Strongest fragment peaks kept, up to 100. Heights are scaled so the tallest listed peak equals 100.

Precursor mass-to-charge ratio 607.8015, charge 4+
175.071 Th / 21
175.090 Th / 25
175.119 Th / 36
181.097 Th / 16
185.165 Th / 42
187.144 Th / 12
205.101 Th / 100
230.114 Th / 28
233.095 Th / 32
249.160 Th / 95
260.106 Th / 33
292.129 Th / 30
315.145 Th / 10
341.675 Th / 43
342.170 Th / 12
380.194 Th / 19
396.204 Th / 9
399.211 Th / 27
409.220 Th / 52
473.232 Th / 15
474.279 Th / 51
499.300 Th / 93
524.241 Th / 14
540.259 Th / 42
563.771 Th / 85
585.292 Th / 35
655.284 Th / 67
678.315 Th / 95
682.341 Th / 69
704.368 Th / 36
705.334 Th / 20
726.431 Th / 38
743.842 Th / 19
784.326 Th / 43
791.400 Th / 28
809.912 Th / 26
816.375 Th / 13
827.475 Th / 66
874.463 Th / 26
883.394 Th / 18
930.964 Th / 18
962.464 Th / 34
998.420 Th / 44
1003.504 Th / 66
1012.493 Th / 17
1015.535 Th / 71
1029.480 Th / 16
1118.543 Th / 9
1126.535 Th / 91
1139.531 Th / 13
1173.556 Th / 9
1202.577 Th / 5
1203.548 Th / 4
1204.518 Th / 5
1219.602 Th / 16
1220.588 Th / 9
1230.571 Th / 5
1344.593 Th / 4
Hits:
1. LYQYYLDHLTGVGNSTEGGRGK (confidence 0.90)
Mods: none | Share of listed intensity explained: 18% | Measured neutral mass: 2427.177 Da | Residues whose order the peaks leave open: L1-Q3, Y5-L9, T10-V12, G13-N14, T16-E17, G18-K22
Fragment assignments: [(474.279, "y5"), (704.368, "y7"), (791.400, "y8"), (396.204, "y8²⁺"), (962.464, "y10"), (1219.602, "y13"), (930.964, "y18²⁺"), (1012.493, "y19²⁺"), (1202.577, "y13-NH3"), (249.160, "a2"), (409.220, "int HLTG")]

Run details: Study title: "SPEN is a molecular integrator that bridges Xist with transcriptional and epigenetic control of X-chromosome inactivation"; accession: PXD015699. Sample: Mus musculus. Enzyme used for proteolysis: trypsin. Instrument: Q Exactive HF-X (fragmentation by HCD).